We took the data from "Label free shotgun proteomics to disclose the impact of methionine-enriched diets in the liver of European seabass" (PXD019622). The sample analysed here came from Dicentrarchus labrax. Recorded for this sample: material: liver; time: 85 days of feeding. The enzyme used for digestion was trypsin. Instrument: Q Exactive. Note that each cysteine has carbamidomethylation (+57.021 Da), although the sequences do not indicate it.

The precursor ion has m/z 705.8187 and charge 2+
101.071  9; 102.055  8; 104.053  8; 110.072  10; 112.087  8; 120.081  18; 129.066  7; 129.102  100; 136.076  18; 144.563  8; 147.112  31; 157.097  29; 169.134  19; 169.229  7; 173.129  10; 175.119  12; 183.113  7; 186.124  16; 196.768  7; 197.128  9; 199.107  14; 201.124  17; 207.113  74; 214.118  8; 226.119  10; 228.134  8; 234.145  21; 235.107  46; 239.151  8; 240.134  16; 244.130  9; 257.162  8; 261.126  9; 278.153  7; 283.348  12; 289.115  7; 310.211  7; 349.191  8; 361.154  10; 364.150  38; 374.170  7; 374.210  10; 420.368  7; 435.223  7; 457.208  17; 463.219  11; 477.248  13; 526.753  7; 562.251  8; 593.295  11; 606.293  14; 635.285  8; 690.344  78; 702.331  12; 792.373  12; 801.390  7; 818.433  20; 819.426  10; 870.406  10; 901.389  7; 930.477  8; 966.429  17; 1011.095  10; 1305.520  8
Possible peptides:
1. GVSSNSSWEQAMK (confidence 99%)
Modifications: none | Formula: C58H91N17O22S | Backbone bonds with an ion: 9 of 12 | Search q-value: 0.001 | Measured neutral mass: 1409.623 Da | Residues whose order the peaks leave open: G1-V2, S4-N5
Peak annotations:
101.071  9 "imm(Q)"; 102.055  8 "imm(E)"; 104.053  8 "imm(M)"; 110.072  10 "n/a"; 112.087  8 "n/a"; 120.081  18 "n/a"; 129.066  7 "n/a"; 129.102  100 "a2"; 136.076  18 "n/a"; 144.563  8 "n/a"; 147.112  31 "y1"; 157.097  29 "b2"; 169.134  19 "n/a"; 169.229  7 "n/a"; 173.129  10 "n/a"; 175.119  12 "n/a"; 183.113  7 "n/a"; 186.124  16 "n/a"; 196.768  7 "n/a"; 197.128  9 "n/a"; 199.107  14 "n/a"; 201.124  17 "n/a"; 207.113  74 "n/a"; 214.118  8 "n/a"; 226.119  10 "b3-18"; 228.134  8 "n/a"; 234.145  21 "n/a"; 235.107  46 "n/a"; 239.151  8 "n/a"; 240.134  16 "n/a"; 244.130  9 "b3"; 257.162  8 "n/a"; 261.126  9 "y2-17"; 278.153  7 "y2"; 283.348  12 "n/a"; 289.115  7 "int SSN"; 310.211  7 "n/a"; 349.191  8 "y3"; 361.154  10 "n/a"; 364.150  38 "n/a"; 374.170  7 "n/a"; 374.210  10 "n/a"; 420.368  7 "n/a"; 435.223  7 "n/a"; 457.208  17 "n/a"; 463.219  11 "n/a"; 477.248  13 "y4"; 526.753  7 "n/a"; 562.251  8 "n/a"; 593.295  11 "n/a"; 606.293  14 "y5"; 635.285  8 "n/a"; 690.344  78 "n/a"; 702.331  12 "n/a"; 792.373  12 "y6"; 801.390  7 "n/a"; 818.433  20 "n/a"; 819.426  10 "n/a"; 870.406  10 "n/a"; 901.389  7 "n/a"; 930.477  8 "n/a"; 966.429  17 "y8"; 1011.095  10 "n/a"; 1305.520  8 "n/a"
Probable second peptide in the scan: SFEVQKPPFDSK [z=2] - y2 234.145, b2 235.107, b3 364.150, b4 463.219, y5 593.295, y6 690.344